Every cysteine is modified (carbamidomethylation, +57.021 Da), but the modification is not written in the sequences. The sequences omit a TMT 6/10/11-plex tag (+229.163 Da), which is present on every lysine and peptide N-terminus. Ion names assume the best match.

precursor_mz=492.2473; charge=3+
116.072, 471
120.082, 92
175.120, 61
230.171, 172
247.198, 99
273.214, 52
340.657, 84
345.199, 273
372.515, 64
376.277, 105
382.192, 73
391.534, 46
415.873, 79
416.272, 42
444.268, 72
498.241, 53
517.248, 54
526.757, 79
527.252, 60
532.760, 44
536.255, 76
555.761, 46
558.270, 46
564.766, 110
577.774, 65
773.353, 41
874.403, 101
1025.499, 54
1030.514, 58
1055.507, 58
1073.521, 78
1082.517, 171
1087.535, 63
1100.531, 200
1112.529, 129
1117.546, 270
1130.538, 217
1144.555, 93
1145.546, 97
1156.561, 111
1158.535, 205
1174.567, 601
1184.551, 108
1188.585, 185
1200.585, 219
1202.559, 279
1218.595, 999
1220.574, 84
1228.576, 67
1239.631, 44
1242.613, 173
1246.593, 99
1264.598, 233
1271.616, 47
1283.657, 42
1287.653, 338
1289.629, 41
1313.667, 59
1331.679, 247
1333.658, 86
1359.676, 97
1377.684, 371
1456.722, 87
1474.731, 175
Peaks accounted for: no ion series assigned
Best candidate: no peptide assigned

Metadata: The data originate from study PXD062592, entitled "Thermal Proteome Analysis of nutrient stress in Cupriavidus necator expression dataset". The material is from Cupriavidus necator H16. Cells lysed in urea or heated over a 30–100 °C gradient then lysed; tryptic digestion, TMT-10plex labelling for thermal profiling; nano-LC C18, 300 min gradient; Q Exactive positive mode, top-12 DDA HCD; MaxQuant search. Sample conditions: strain: H16; material: cells. Cleavage enzyme: trypsin. Measurements were performed with Q Exactive as the instrument. The peak lists were processed by MaxQuant, which moves fragments of known charge to their 1+ m/z.